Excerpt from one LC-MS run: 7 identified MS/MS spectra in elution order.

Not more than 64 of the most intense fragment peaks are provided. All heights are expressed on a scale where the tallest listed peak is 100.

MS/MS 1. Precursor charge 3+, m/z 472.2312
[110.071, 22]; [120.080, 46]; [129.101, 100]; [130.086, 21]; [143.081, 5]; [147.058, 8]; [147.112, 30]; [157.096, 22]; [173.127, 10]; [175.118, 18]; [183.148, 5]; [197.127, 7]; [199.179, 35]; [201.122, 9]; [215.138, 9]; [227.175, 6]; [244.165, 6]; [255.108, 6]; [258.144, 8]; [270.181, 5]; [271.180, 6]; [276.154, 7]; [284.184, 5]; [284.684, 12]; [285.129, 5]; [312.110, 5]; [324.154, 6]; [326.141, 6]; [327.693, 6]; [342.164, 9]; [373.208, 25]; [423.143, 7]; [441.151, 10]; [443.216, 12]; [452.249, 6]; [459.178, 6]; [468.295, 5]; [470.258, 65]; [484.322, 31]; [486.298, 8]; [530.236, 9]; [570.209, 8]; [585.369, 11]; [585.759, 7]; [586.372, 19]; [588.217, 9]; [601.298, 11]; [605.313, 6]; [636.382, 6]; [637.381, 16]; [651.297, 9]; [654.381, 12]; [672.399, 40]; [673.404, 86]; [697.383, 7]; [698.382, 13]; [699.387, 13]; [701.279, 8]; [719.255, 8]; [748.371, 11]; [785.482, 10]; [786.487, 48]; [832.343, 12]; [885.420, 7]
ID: LLEC[+71.0371]HFMPPEK
Estimated confidence: probable
Source protein: MKI67 FHA domain-interacting nucleolar phosphoprotein (NIFK, Q9BYG3)
Residues: 115-125
Ions assigned:
[110.071, 22] "imm H"; [120.080, 46] "imm F"; [129.101, 100] "y1-H2O"; [130.086, 21] "y1-NH3"; [143.081, 5] "n/a"; [147.058, 8] "n/a"; [147.112, 30] "y1"; [157.096, 22] "n/a"; [173.127, 10] "n/a"; [175.118, 18] "n/a"; [183.148, 5] "n/a"; [197.127, 7] "n/a"; [199.179, 35] "a2"; [201.122, 9] "n/a"; [215.138, 9] "n/a"; [227.175, 6] "b2"; [244.165, 6] "n/a"; [255.108, 6] "n/a"; [258.144, 8] "y2-H2O"; [270.181, 5] "n/a"; [271.180, 6] "n/a"; [276.154, 7] "y2"; [284.184, 5] "n/a"; [284.684, 12] "n/a"; [285.129, 5] "n/a"; [312.110, 5] "n/a"; [324.154, 6] "PPE internal"; [326.141, 6] "n/a"; [327.693, 6] "n/a"; [342.164, 9] "n/a"; [373.208, 25] "y3"; [423.143, 7] "EC[+71.0371]H-H2O internal"; [441.151, 10] "EC[+71.0371]H internal"; [443.216, 12] "y7 2+"; [452.249, 6] "y4-H2O"; [459.178, 6] "C[+71.0371]HF internal"; [468.295, 5] "n/a"; [470.258, 65] "y4"; [484.322, 31] "n/a"; [486.298, 8] "n/a"; [530.236, 9] "y8 2+"; [570.209, 8] "n/a"; [585.369, 11] "n/a"; [585.759, 7] "y9-H2O 2+"; [586.372, 19] "n/a"; [588.217, 9] "EC[+71.0371]HF internal"; [601.298, 11] "y5"; [605.313, 6] "n/a"; [636.382, 6] "n/a"; [637.381, 16] "n/a"; [651.297, 9] "y10 2+"; [654.381, 12] "n/a"; [672.399, 40] "n/a"; [673.404, 86] "n/a"; [697.383, 7] "n/a"; [698.382, 13] "n/a"; [699.387, 13] "n/a"; [701.279, 8] "n/a"; [719.255, 8] "n/a"; [748.371, 11] "y6"; [785.482, 10] "n/a"; [786.487, 48] "n/a"; [832.343, 12] "n/a"; [885.420, 7] "y7"
Likely interfering peptide: GVISTPVIR (2+, m/z 471.29): b2 157.10, y1 175.12, b3 270.18, y4 484.32, y5 585.37, b7 654.38, y6 672.40, y7 785.48

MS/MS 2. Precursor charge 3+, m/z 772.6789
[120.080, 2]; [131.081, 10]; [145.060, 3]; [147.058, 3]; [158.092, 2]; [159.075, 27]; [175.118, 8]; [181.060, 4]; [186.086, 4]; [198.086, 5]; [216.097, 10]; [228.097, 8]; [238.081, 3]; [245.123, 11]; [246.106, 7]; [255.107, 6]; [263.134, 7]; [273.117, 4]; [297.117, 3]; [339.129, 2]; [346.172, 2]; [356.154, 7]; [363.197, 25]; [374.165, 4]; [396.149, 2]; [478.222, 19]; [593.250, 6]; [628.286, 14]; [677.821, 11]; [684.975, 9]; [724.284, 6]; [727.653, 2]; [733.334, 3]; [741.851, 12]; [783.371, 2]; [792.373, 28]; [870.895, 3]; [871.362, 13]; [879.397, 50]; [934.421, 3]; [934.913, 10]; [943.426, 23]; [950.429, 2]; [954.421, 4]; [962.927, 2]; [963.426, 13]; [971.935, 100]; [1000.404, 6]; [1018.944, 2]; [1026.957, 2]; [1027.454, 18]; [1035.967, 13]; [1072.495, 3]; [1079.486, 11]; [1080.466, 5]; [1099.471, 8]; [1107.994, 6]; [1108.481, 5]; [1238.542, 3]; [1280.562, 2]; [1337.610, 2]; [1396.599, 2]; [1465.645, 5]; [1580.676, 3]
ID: TGSQGQC[+71.0371]TQVRVEFMDDTSR
Estimated confidence: probable
Source protein: Small ribosomal subunit protein eS28 (RPS28, P62857)
Residues: 21-40
Ions assigned:
[120.080, 2] "imm F"; [131.081, 10] "a2"; [145.060, 3] "GS internal"; [147.058, 3] "n/a"; [158.092, 2] "y1-NH3"; [159.075, 27] "b2"; [175.118, 8] "y1"; [181.060, 4] "n/a"; [186.086, 4] "QG internal"; [198.086, 5] "SQ-H2O internal"; [216.097, 10] "SQ internal"; [228.097, 8] "b3-H2O"; [238.081, 3] "n/a"; [245.123, 11] "y2-NH3"; [246.106, 7] "b3"; [255.107, 6] "GSQ-H2O internal"; [263.134, 7] "n/a"; [273.117, 4] "GSQ internal"; [297.117, 3] "n/a"; [339.129, 2] "n/a"; [346.172, 2] "y3-NH3"; [356.154, 7] "b4-H2O"; [363.197, 25] "y3"; [374.165, 4] "b4"; [396.149, 2] "n/a"; [478.222, 19] "y4"; [593.250, 6] "y5"; [628.286, 14] "y10 2+"; [677.821, 11] "y11 2+"; [684.975, 9] "n/a"; [724.284, 6] "y6"; [727.653, 2] "n/a"; [733.334, 3] "y12-NH3 2+"; [741.851, 12] "y12 2+"; [783.371, 2] "y13-H2O 2+"; [792.373, 28] "y13 2+"; [870.895, 3] "n/a"; [871.362, 13] "y7"; [879.397, 50] "y14 2+"; [934.421, 3] "y15-H2O 2+"; [934.913, 10] "y15-NH3 2+"; [943.426, 23] "y15 2+"; [950.429, 2] "n/a"; [954.421, 4] "n/a"; [962.927, 2] "y16-H2O 2+"; [963.426, 13] "y16-NH3 2+"; [971.935, 100] "y16 2+"; [1000.404, 6] "y8"; [1018.944, 2] "b18-H2O 2+"; [1026.957, 2] "y17-H2O 2+"; [1027.454, 18] "y17-NH3 2+"; [1035.967, 13] "y17 2+"; [1072.495, 3] "n/a"; [1079.486, 11] "y18 2+"; [1080.466, 5] "n/a"; [1099.471, 8] "y9"; [1107.994, 6] "y19 2+"; [1108.481, 5] "n/a"; [1238.542, 3] "y10-NH3"; [1280.562, 2] "n/a"; [1337.610, 2] "y11-NH3"; [1396.599, 2] "n/a"; [1465.645, 5] "n/a"; [1580.676, 3] "n/a"

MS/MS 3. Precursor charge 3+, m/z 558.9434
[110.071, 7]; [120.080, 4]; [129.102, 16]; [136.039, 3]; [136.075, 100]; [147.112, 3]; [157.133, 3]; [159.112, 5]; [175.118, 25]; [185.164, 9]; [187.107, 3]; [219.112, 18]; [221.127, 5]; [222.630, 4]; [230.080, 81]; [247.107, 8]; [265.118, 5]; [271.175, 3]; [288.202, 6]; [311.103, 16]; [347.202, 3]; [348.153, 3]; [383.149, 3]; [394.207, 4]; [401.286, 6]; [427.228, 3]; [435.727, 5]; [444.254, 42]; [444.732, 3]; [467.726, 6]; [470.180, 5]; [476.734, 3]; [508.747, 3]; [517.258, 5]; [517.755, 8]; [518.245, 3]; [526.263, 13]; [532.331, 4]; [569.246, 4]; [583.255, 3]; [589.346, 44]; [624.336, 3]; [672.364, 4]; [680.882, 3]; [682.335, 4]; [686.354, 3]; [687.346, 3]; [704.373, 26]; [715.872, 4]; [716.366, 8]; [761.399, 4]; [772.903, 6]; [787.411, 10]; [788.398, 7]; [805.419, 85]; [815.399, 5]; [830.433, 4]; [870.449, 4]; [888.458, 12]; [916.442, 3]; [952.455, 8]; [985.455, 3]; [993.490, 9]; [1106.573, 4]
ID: VSC[+71.0371]AHIYSALDPTAR
Estimated confidence: probable
Source protein: ATP-dependent RNA helicase DDX54 (DDX54, Q8TDD1)
Residues: 363-377
Ions assigned:
[110.071, 7] "imm H"; [120.080, 4] "n/a"; [129.102, 16] "n/a"; [136.039, 3] "n/a"; [136.075, 100] "imm Y"; [147.112, 3] "n/a"; [157.133, 3] "n/a"; [159.112, 5] "a2"; [175.118, 25] "y1"; [185.164, 9] "n/a"; [187.107, 3] "b2"; [219.112, 18] "n/a"; [221.127, 5] "n/a"; [222.630, 4] "y4 2+"; [230.080, 81] "n/a"; [247.107, 8] "n/a"; [265.118, 5] "n/a"; [271.175, 3] "n/a"; [288.202, 6] "n/a"; [311.103, 16] "n/a"; [347.202, 3] "y3"; [348.153, 3] "n/a"; [383.149, 3] "C[+71.0371]AH internal"; [394.207, 4] "n/a"; [401.286, 6] "n/a"; [427.228, 3] "y4-NH3"; [435.727, 5] "n/a"; [444.254, 42] "y4"; [444.732, 3] "n/a"; [467.726, 6] "n/a"; [470.180, 5] "SC[+71.0371]AH internal"; [476.734, 3] "n/a"; [508.747, 3] "n/a"; [517.258, 5] "n/a"; [517.755, 8] "n/a"; [518.245, 3] "n/a"; [526.263, 13] "n/a"; [532.331, 4] "n/a"; [569.246, 4] "b5"; [583.255, 3] "n/a"; [589.346, 44] "n/a"; [624.336, 3] "n/a"; [672.364, 4] "y6"; [680.882, 3] "n/a"; [682.335, 4] "b6"; [686.354, 3] "n/a"; [687.346, 3] "n/a"; [704.373, 26] "n/a"; [715.872, 4] "n/a"; [716.366, 8] "n/a"; [761.399, 4] "n/a"; [772.903, 6] "n/a"; [787.411, 10] "n/a"; [788.398, 7] "n/a"; [805.419, 85] "n/a"; [815.399, 5] "n/a"; [830.433, 4] "y8"; [870.449, 4] "n/a"; [888.458, 12] "n/a"; [916.442, 3] "n/a"; [952.455, 8] "n/a"; [985.455, 3] "b9-H2O"; [993.490, 9] "y9"; [1106.573, 4] "y10"

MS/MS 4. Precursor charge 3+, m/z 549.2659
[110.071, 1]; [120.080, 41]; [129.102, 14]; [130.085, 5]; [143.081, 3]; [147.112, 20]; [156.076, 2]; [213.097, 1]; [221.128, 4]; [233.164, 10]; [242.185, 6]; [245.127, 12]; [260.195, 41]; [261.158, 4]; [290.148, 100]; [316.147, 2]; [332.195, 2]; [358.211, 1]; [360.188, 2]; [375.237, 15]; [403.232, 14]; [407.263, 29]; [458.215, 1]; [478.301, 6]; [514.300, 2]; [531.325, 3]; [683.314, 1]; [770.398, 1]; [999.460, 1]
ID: FISDIANDALQHC[+71.0371]K
Estimated confidence: probable
Source protein: Transcription initiation factor TFIID subunit 10 (TAF10, Q12962)
Residues: 162-175
Ions assigned:
[110.071, 1] "imm H"; [120.080, 41] "imm F"; [129.102, 14] "y1-H2O"; [130.085, 5] "y1-NH3"; [143.081, 3] "n/a"; [147.112, 20] "y1"; [156.076, 2] "n/a"; [213.097, 1] "n/a"; [221.128, 4] "n/a"; [233.164, 10] "a2"; [242.185, 6] "n/a"; [245.127, 12] "n/a"; [260.195, 41] "n/a"; [261.158, 4] "b2"; [290.148, 100] "n/a"; [316.147, 2] "ISD internal"; [332.195, 2] "n/a"; [358.211, 1] "n/a"; [360.188, 2] "n/a"; [375.237, 15] "n/a"; [403.232, 14] "n/a"; [407.263, 29] "n/a"; [458.215, 1] "y3"; [478.301, 6] "n/a"; [514.300, 2] "n/a"; [531.325, 3] "n/a"; [683.314, 1] "n/a"; [770.398, 1] "y6"; [999.460, 1] "y8"

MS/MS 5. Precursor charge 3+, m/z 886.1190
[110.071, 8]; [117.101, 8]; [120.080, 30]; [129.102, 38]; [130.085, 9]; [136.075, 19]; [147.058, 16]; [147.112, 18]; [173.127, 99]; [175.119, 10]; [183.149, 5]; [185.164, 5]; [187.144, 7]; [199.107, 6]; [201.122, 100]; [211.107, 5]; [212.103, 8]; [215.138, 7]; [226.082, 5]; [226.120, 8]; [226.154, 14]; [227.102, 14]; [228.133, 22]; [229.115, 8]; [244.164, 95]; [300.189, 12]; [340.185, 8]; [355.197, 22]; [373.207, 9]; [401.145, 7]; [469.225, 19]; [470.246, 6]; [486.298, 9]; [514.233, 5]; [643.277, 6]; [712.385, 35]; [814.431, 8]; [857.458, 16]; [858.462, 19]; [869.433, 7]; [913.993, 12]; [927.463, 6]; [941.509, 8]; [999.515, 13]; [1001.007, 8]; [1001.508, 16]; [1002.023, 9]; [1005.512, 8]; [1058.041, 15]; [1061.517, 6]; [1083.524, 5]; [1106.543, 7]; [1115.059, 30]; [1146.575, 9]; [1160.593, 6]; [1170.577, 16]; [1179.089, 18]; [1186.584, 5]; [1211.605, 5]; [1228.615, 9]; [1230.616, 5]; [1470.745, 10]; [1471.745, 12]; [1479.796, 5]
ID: SLVQNNC[+71.0371]LSRPNIFLC[+71.0371]PEIEPK
Estimated confidence: probable
Source protein: SWI/SNF complex subunit SMARCC2 (SMARCC2, Q8TAQ2)
Residues: 130-151
Ions assigned:
[110.071, 8] "n/a"; [117.101, 8] "n/a"; [120.080, 30] "imm F"; [129.102, 38] "y1-H2O"; [130.085, 9] "y1-NH3"; [136.075, 19] "n/a"; [147.058, 16] "n/a"; [147.112, 18] "y1"; [173.127, 99] "a2"; [175.119, 10] "n/a"; [183.149, 5] "n/a"; [185.164, 5] "n/a"; [187.144, 7] "n/a"; [199.107, 6] "PE-CO internal"; [201.122, 100] "b2"; [211.107, 5] "n/a"; [212.103, 8] "PN internal"; [215.138, 7] "n/a"; [226.082, 5] "n/a"; [226.120, 8] "n/a"; [226.154, 14] "y2-H2O"; [227.102, 14] "PE internal"; [228.133, 22] "VQ internal"; [229.115, 8] "n/a"; [244.164, 95] "y2"; [300.189, 12] "b3"; [340.185, 8] "PEI internal"; [355.197, 22] "y3-H2O"; [373.207, 9] "y3"; [401.145, 7] "C[+71.0371]PE internal"; [469.225, 19] "PEIE internal"; [470.246, 6] "n/a"; [486.298, 9] "y4"; [514.233, 5] "LC[+71.0371]PE internal"; [643.277, 6] "n/a"; [712.385, 35] "y6"; [814.431, 8] "n/a"; [857.458, 16] "y14 2+"; [858.462, 19] "n/a"; [869.433, 7] "n/a"; [913.993, 12] "y15 2+"; [927.463, 6] "n/a"; [941.509, 8] "n/a"; [999.515, 13] "y8"; [1001.007, 8] "y16 2+"; [1001.508, 16] "y16 2+ isotope"; [1002.023, 9] "n/a"; [1005.512, 8] "n/a"; [1058.041, 15] "y17 2+"; [1061.517, 6] "n/a"; [1083.524, 5] "n/a"; [1106.543, 7] "y18-NH3 2+"; [1115.059, 30] "y18 2+"; [1146.575, 9] "y9"; [1160.593, 6] "n/a"; [1170.577, 16] "y19-NH3 2+"; [1179.089, 18] "y19 2+"; [1186.584, 5] "b10"; [1211.605, 5] "n/a"; [1228.615, 9] "y20 2+"; [1230.616, 5] "n/a"; [1470.745, 10] "y12"; [1471.745, 12] "y12 isotope"; [1479.796, 5] "n/a"

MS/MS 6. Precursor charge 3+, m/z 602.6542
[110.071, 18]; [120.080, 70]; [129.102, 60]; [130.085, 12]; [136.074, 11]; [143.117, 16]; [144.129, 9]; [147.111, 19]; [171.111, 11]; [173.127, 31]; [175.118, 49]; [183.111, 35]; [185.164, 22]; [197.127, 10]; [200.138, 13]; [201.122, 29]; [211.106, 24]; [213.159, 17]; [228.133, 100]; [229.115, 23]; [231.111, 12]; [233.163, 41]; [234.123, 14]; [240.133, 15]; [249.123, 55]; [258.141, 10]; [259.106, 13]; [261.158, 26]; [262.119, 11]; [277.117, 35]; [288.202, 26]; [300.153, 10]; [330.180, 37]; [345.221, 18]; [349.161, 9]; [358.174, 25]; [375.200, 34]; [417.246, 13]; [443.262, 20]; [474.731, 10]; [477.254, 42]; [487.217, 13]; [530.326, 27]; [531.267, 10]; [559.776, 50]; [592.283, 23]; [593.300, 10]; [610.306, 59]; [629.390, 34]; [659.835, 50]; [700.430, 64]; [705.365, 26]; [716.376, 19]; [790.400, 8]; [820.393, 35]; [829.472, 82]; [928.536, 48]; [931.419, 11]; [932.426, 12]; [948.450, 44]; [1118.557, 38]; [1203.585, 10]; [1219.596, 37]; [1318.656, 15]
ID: LNFIVTGLQDIDKC[+71.0371]R
Estimated confidence: probable
Source protein: Mediator of RNA polymerase II transcription subunit 10 (MED10, Q9BTT4)
Residues: 41-55
Ions assigned:
[110.071, 18] "n/a"; [120.080, 70] "imm F"; [129.102, 60] "n/a"; [130.085, 12] "n/a"; [136.074, 11] "n/a"; [143.117, 16] "GL-CO internal"; [144.129, 9] "n/a"; [147.111, 19] "n/a"; [171.111, 11] "GL internal"; [173.127, 31] "VT-CO internal"; [175.118, 49] "y1"; [183.111, 35] "VT-H2O internal"; [185.164, 22] "IV-CO internal"; [197.127, 10] "n/a"; [200.138, 13] "a2"; [201.122, 29] "VT internal"; [211.106, 24] "b2-NH3"; [213.159, 17] "IV internal"; [228.133, 100] "b2"; [229.115, 23] "DI internal"; [231.111, 12] "n/a"; [233.163, 41] "FI-CO internal"; [234.123, 14] "NF-CO internal"; [240.133, 15] "VTG-H2O internal"; [249.123, 55] "n/a"; [258.141, 10] "VTG internal"; [259.106, 13] "n/a"; [261.158, 26] "FI internal"; [262.119, 11] "NF internal"; [277.117, 35] "n/a"; [288.202, 26] "n/a"; [300.153, 10] "n/a"; [330.180, 37] "n/a"; [345.221, 18] "n/a"; [349.161, 9] "y2"; [358.174, 25] "b3-NH3"; [375.200, 34] "b3"; [417.246, 13] "n/a"; [443.262, 20] "n/a"; [474.731, 10] "y7 2+"; [477.254, 42] "y3"; [487.217, 13] "n/a"; [530.326, 27] "n/a"; [531.267, 10] "y8 2+"; [559.776, 50] "y9 2+"; [592.283, 23] "y4"; [593.300, 10] "n/a"; [610.306, 59] "y10 2+"; [629.390, 34] "n/a"; [659.835, 50] "y11 2+"; [700.430, 64] "n/a"; [705.365, 26] "y5"; [716.376, 19] "y12 2+"; [790.400, 8] "n/a"; [820.393, 35] "y6"; [829.472, 82] "n/a"; [928.536, 48] "n/a"; [931.419, 11] "y7-NH3"; [932.426, 12] "y7-NH3 isotope"; [948.450, 44] "y7"; [1118.557, 38] "y9"; [1203.585, 10] "n/a"; [1219.596, 37] "y10"; [1318.656, 15] "y11"
Likely interfering peptide: EFVEAVLELR (2+, m/z 602.83): b2 277.12, y2 288.20, y4 530.33, y5 629.39, y6 700.43, y7 829.47, y8 928.54

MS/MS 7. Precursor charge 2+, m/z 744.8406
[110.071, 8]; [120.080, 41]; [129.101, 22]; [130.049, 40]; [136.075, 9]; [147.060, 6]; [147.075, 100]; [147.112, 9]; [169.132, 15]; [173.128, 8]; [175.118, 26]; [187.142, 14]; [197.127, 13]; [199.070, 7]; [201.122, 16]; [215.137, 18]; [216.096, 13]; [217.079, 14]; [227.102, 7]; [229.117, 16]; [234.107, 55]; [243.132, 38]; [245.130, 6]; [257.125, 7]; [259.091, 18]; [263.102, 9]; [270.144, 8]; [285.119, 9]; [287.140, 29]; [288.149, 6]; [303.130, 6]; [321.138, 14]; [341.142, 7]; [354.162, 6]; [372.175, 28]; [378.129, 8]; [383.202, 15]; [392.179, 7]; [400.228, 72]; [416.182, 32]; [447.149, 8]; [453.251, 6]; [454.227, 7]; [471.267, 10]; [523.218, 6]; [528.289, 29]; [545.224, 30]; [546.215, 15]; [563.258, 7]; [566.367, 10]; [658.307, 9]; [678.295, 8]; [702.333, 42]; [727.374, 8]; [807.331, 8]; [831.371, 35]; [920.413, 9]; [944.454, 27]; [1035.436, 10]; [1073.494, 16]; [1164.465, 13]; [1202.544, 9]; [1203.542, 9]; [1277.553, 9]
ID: [+42.0106]-MLEELEC[+71.0371]GAPGAR
Estimated confidence: probable
Source protein: Chromatin assembly factor 1 subunit A (CHAF1A, Q13111)
Residues: 1-13
Ions assigned:
[110.071, 8] "n/a"; [120.080, 41] "n/a"; [129.101, 22] "n/a"; [130.049, 40] "n/a"; [136.075, 9] "n/a"; [147.060, 6] "n/a"; [147.075, 100] "n/a"; [147.112, 9] "n/a"; [169.132, 15] "n/a"; [173.128, 8] "n/a"; [175.118, 26] "y1"; [187.142, 14] "n/a"; [197.127, 13] "n/a"; [199.070, 7] "n/a"; [201.122, 16] "n/a"; [215.137, 18] "n/a"; [216.096, 13] "n/a"; [217.079, 14] "n/a"; [227.102, 7] "n/a"; [229.117, 16] "n/a"; [234.107, 55] "n/a"; [243.132, 38] "n/a"; [245.130, 6] "n/a"; [257.125, 7] "n/a"; [259.091, 18] "n/a"; [263.102, 9] "n/a"; [270.144, 8] "n/a"; [285.119, 9] "n/a"; [287.140, 29] "b2"; [288.149, 6] "n/a"; [303.130, 6] "n/a"; [321.138, 14] "n/a"; [341.142, 7] "n/a"; [354.162, 6] "LEE-H2O internal"; [372.175, 28] "LEE internal"; [378.129, 8] "n/a"; [383.202, 15] "y4-NH3"; [392.179, 7] "n/a"; [400.228, 72] "y4"; [416.182, 32] "b3"; [447.149, 8] "n/a"; [453.251, 6] "n/a"; [454.227, 7] "n/a"; [471.267, 10] "y5"; [523.218, 6] "n/a"; [528.289, 29] "y6"; [545.224, 30] "b4"; [546.215, 15] "ELEC[+71.0371] internal"; [563.258, 7] "n/a"; [566.367, 10] "n/a"; [658.307, 9] "b5"; [678.295, 8] "n/a"; [702.333, 42] "y7"; [727.374, 8] "n/a"; [807.331, 8] "n/a"; [831.371, 35] "y8"; [920.413, 9] "n/a"; [944.454, 27] "y9"; [1035.436, 10] "n/a"; [1073.494, 16] "y10"; [1164.465, 13] "n/a"; [1202.544, 9] "y11"; [1203.542, 9] "y11 isotope"; [1277.553, 9] "n/a"

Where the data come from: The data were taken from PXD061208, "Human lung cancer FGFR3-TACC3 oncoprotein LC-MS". The sample analysed here came from Homo sapiens. Recorded for this sample: strain: A549; material: cell lysate immunoprecipitate; extract: anti-FLAG immunoprecipitation. Digestion: trypsin. The mass spectrometer used was Orbitrap Exploris 480, with HCD as the fragmentation method.